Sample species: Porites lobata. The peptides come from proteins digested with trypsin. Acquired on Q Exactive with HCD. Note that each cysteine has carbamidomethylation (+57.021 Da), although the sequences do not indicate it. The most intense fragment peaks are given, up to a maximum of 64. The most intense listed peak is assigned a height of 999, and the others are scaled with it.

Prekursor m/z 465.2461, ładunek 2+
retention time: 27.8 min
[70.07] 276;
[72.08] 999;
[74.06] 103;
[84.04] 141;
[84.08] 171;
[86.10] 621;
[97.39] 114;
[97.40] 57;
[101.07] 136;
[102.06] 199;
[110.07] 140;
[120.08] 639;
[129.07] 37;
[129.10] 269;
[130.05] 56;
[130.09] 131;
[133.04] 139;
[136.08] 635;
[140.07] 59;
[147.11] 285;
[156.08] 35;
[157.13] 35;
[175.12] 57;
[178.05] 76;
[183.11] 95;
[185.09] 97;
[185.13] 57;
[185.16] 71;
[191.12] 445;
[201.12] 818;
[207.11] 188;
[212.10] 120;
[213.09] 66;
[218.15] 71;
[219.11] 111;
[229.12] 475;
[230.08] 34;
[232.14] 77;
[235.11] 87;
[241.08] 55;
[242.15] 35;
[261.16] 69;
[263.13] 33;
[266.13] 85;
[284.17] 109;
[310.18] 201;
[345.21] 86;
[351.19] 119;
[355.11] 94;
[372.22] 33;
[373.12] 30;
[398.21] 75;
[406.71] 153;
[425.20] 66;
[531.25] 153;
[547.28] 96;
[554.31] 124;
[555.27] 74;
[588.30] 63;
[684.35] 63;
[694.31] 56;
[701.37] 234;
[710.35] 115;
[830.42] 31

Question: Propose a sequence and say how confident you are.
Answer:
1. VEFGVNHK - secure, 99%

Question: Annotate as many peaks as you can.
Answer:
  147.11 y1 +K
  284.17 y2 +H
  398.21 y3 +N
  554.31 y5 +GV
  701.37 y6 +F
  351.19 y6^2
  830.42 y7 +E
  229.12 b2 +VE
  129.10 y1-H2O
  130.09 y1-NH3
  684.35 y6-NH3
  406.71 y7-H2O^2
  201.12 a2
  72.08 Imm-V
  84.04 Imm-E-H2O
  84.08 Imm-K-NH3
  102.06 Imm-E
  110.07 Imm-H
  120.08 Imm-F

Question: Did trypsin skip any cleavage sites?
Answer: Missed cleavages: none.

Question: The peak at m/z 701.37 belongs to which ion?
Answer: Assignment for m/z 701.37: y6, i.e. the last 6 residues (FGVNHK), charge 1+.

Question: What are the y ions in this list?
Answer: y1, y2, y3, y5, y6 and y7.

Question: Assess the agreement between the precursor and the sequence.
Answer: Theoretical m/z 465.2456; mass error +1.1 ppm.